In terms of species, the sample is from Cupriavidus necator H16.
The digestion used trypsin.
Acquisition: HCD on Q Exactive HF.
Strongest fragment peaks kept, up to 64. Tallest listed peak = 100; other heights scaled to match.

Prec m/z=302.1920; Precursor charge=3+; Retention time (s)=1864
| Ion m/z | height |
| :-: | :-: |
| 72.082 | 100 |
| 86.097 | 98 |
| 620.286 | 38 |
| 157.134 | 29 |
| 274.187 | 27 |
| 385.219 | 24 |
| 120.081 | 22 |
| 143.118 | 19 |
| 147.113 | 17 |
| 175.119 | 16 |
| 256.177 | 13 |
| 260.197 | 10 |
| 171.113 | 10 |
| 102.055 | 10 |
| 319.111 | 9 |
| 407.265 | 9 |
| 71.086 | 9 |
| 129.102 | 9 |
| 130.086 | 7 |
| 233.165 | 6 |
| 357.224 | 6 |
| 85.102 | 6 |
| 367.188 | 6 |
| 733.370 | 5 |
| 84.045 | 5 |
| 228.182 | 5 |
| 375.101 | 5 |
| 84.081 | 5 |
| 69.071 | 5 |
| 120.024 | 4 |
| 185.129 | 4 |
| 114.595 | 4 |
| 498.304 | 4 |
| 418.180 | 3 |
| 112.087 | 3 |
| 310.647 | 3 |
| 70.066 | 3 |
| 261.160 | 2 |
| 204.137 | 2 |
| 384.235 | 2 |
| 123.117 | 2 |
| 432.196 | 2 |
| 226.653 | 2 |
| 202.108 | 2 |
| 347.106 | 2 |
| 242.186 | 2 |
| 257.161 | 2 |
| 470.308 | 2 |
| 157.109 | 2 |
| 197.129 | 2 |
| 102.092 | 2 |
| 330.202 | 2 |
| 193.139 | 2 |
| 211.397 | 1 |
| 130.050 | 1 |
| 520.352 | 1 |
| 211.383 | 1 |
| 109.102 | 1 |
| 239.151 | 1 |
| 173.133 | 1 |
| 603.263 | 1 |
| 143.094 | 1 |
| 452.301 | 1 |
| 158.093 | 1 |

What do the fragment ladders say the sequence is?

A neutral mass of 903.554 Da follows from the precursor at m/z 302.1920 with charge 3+.

From the C-terminus, the y series, with water plus one proton (19.018) as its origin:
y1 147.113: +128.095 = K
y2 260.197: +113.084 = L/I
y3 407.265: +147.068 = F
y4 520.352: +113.087 = L/I
From the final y ion to the whole peptide (MH+): 384.21 = a gap of unknown composition

b series, reading in from the N-terminus, initial value a proton (1.007):
b2 256.177: +255.170 = a gap consistent with R + V
b3 385.219: +129.042 = E
b4 498.304: +113.085 = L/I
Delta (MH+ - H2O - last b): 388.25 = a gap of unknown composition

Result: <255.170>ELFLK, incomplete where a mass is shown. Each L may be isoleucine.

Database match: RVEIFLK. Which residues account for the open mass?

The gap of 255.170 is RV, calculated 255.170.
The whole peptide comes to 903.554 Da, against 903.554 measured.

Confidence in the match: 95%
Marked peaks:
imm V	72.082
imm E-H2O	84.045
imm K-NH3	84.081
imm L/I	86.097
imm E	102.055
imm R-NH3	112.087
b2-NH3++	120.081
y1-H2O+	129.102
y1-NH3+	130.086
y1+	147.113
y3++	204.137
a2+	228.182
int IF-CO	233.165
b2-NH3+	239.151
y2-H2O+	242.186
b2+	256.177
y2+	260.197
int IF	261.160
a3+	357.224
b3+	385.219
y3+	407.265
a4+	470.308
b4+	498.304
y4+	520.352